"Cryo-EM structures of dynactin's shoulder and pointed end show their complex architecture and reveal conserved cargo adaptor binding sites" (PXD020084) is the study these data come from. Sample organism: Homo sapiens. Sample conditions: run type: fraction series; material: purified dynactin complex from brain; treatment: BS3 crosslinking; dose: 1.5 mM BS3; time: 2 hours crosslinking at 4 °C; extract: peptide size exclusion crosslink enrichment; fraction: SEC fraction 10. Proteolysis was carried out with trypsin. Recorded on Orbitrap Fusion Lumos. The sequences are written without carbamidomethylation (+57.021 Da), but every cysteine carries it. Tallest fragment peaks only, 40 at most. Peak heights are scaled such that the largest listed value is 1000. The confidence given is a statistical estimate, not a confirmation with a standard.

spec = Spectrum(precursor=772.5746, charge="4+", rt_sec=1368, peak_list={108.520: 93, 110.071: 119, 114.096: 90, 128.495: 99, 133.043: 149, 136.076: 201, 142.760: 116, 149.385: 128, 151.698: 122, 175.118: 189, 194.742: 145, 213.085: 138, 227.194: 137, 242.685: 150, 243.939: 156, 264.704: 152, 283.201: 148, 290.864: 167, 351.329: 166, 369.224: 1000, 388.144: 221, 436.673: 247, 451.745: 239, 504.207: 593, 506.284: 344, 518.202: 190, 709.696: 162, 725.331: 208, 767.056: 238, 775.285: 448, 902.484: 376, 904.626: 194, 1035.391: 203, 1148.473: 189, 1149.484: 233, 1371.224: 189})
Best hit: FCSHENPYLCSNECDASNPDLAHPPR [fairly confident, 90%]
Modified residues: only the fixed ones | Calculated mass: 3086.2705 Da | Precursor mass error: -0.4 ppm | Share of listed intensity explained: 67% | Backbone bonds with an ion: 9 of 25 | Source protein: Netrin-G2 (NTNG2, Q96CW9) | Location: 68-93 | Taxon: Homo sapiens | Residues the ladder does not order: F1-N6, C10-E13, C14-N18, P19-A22
Peaks accounted for: imm H = 110.07 | imm C(cam) = 133.04 | imm Y = 136.08 | y1 = 175.12 | internal-PD = 213.09 | y3 = 369.22 | b6^2+ = 388.14 | b7^2+ = 436.67 | y8^2+ = 451.75 | internal-ENPY = 504.21 | y4 = 506.28 | b8^2+ = 518.20 | y13^2+ = 725.33 | b6 = 775.29 | y8 = 902.48 | b8 = 1035.39 | b9 = 1148.47 | b9 13C = 1149.48